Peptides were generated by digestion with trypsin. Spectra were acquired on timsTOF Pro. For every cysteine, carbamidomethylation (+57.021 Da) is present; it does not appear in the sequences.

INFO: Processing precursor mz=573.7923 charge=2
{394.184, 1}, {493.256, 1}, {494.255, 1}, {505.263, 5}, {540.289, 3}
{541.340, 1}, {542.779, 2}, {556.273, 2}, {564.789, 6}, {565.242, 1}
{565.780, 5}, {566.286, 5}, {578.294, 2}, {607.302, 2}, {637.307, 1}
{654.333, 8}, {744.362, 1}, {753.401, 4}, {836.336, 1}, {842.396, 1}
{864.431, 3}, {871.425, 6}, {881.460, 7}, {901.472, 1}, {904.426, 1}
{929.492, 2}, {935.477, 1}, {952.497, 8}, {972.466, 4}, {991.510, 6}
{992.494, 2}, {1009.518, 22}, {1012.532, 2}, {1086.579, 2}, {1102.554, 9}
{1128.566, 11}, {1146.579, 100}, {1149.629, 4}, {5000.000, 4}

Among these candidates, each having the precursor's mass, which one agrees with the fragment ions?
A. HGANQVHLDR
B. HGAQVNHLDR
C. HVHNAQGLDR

B = HGAQVNHLDR. Compare the matched b and y ions: 8 for A, 11 for B and 4 for C.

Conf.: 0.99
Peak annotations:
b4	394.184
b5	493.256
y9^2	505.263
y4	540.289
prec-18^2	564.789
b6	607.302
y5-17	637.307
y5	654.333
y6	753.401
y7-17	864.431
y7	881.460
y8-17	935.477
y8	952.497
b9	972.466
y9-18	991.510
y9-17	992.494
y9	1009.518
prec	1146.579